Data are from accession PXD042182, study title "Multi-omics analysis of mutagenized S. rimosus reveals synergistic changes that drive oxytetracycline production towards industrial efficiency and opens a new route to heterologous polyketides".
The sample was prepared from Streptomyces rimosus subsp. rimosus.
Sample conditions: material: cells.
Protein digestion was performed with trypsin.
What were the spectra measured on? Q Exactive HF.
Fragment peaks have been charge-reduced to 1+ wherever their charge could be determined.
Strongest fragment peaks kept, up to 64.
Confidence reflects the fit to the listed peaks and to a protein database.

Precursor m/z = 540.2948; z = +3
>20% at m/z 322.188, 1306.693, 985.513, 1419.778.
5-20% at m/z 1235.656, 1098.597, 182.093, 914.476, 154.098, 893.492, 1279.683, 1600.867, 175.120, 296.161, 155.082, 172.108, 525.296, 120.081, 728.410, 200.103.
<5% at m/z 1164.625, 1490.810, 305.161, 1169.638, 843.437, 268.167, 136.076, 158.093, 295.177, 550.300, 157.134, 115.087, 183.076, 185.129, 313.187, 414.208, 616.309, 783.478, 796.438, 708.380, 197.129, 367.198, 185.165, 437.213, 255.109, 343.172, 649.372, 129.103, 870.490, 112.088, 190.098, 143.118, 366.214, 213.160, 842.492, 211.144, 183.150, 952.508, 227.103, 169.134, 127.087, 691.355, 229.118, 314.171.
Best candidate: QALAADRPFVIDFR
Assignment confidence: 99%
Mods: none | Chemical formula: C74H115N21O20 | Explained intensity: 69% | Bonds covered: 13 of 13 | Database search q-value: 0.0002 | Protein's organism: Streptomyces rimosus | Measured neutral mass: 1617.863 Da | Residues whose order the peaks leave open: none
Labelled peaks: {"112.09": "immonium R-NH3", "120.08": "immonium F", "157.13": "internal AL-CO", "158.09": "y1-NH3", "172.11": "a2", "175.12": "y1", "182.09": "b2-H2O", "183.08": "b2-NH3", "185.13": "internal AL", "185.17": "internal VI-CO", "200.10": "b2", "213.16": "internal VI", "229.12": "internal ID", "295.18": "b3-H2O", "296.16": "b3-NH3", "305.16": "y2-NH3", "313.19": "b3", "322.19": "y2", "343.17": "internal ADR", "366.21": "b4-H2O", "367.20": "b4-NH3", "414.21": "internal AADR", "437.21": "y3", "525.30": "y8(2+)", "550.30": "y4", "649.37": "y5", "708.38": "b7-H2O", "796.44": "y6", "893.49": "y7", "952.51": "b9-H2O", "1164.63": "y9", "1235.66": "y10", "1279.68": "b12-H2O", "1306.69": "y11", "1419.78": "y12", "1490.81": "y13"}